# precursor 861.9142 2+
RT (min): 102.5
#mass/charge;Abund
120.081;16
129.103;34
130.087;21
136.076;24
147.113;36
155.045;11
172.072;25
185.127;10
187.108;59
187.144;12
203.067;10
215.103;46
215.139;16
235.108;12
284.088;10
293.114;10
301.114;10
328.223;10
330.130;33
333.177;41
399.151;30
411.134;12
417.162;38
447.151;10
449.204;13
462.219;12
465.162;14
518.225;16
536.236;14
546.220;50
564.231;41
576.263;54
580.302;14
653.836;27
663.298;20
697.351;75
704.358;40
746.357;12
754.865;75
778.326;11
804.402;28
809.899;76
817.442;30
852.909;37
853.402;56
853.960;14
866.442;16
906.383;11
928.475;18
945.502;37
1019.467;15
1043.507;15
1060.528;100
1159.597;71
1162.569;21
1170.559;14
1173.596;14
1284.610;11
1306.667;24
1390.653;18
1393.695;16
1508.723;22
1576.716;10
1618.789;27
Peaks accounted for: 147.11 y1+ +K, 333.18 y3+ +GE, 462.22 y4+ +E, 576.26 y5+ +N, 704.36 y6+ +K, 817.44 y7+ +L, 945.50 y8+ +Q, 1060.53 y9+ +D, 1159.60 y10+ +V, 580.30 y10++, 1306.67 y11+ +F, 653.84 y11++, 1393.70 y12+ +S, 697.35 y12++, 1508.72 y13+ +D, 754.87 y13++, 804.40 y14++ +V, 215.10 b2+ +DV, 330.13 b3+ +D, 417.16 b4+ +S, 564.23 b5+ +F, 663.30 b6+ +V, 778.33 b7+ +D, 906.38 b8+ +Q, 1019.47 b9+ +L, 1390.65 b12+ +KNE, 1576.72 b14+ +GE, 129.10 y1-H2O+, 130.09 y1-NH3+, 928.48 y8-NH3+, 1043.51 y9-NH3+, 746.36 y13-NH3++, 399.15 b4-H2O+, 546.22 b5-H2O+, 187.11 a2+, 536.24 a5+, 852.91 precursor-H2O++, 853.40 precursor-NH3++, 203.07 int DS, 235.11 int SF, 301.11 int NEG, 449.20 int VDSF, 120.08 F immonium
Likeliest peptide: DVDSFVDQLKNEGEK (confidence 99%)
Modifications: none; Chemical formula: C73H115N19O29; Calculated mass: 1721.8108 Da; Intensity explained: 78%; Bonds covered: 13 of 14; Neutral mass: 1721.814 Da; Order not shown by the fragments: G13-E14

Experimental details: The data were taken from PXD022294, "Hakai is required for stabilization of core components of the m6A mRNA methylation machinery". The sample under study is from Drosophila melanogaster. Conditions of this sample: strain: S2R+; material: cells; silac mix: Hakai knockdown (heavy) vs lacZ control knockdown (light), forward. Proteolytic enzyme: trypsin. MS/MS on Q Exactive Plus, fragmentation by HCD.